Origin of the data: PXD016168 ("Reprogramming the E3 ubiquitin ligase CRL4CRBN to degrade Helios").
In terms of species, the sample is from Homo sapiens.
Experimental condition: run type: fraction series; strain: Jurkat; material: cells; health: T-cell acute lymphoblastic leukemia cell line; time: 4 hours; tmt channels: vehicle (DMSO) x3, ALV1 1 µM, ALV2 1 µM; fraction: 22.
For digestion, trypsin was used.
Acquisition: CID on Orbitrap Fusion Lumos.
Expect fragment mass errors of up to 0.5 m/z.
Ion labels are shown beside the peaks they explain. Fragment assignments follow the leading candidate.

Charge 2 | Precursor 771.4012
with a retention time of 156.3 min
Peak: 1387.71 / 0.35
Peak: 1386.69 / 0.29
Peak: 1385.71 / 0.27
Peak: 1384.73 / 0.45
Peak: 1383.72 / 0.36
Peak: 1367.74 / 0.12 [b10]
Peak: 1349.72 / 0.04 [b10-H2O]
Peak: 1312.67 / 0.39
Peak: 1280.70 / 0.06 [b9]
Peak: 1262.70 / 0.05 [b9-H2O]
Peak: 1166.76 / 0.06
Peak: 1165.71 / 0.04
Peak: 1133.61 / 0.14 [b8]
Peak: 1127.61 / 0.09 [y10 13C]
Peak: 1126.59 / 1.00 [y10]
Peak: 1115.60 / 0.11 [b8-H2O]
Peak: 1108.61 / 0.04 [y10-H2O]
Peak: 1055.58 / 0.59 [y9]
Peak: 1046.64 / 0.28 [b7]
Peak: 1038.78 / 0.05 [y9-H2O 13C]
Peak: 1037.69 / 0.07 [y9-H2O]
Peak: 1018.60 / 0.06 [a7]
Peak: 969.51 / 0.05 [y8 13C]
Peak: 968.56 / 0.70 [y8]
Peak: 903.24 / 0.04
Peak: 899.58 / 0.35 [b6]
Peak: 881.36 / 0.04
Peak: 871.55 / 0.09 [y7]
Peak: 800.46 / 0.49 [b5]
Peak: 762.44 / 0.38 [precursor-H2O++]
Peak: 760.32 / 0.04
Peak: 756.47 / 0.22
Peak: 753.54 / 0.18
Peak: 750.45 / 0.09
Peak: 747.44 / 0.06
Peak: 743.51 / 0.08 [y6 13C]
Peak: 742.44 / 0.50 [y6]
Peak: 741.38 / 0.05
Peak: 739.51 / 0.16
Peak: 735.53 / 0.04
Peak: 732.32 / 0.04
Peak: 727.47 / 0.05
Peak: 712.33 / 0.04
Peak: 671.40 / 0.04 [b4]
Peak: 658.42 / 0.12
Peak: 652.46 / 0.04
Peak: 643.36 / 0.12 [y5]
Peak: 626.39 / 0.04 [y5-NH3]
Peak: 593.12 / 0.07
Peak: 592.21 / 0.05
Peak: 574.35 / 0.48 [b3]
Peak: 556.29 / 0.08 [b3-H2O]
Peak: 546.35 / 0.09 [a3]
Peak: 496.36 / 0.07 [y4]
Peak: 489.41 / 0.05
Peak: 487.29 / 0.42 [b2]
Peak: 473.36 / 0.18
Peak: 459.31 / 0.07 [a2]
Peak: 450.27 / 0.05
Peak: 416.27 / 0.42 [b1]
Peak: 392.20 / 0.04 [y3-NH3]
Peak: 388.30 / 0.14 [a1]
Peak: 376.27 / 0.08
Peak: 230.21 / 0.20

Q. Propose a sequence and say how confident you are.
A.
- (tmt)-WASPEVFSFSR | firm

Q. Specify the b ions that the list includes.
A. b1, b2, b3, b4, b5, b6, b7, b8, b9 and b10.

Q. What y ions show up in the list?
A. y4, y5, y6, y7, y8, y9 and y10.

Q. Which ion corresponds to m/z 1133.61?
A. Peak at m/z 1133.61, assigned b8: the first 8 residues (WASPEVFS), charge 1+.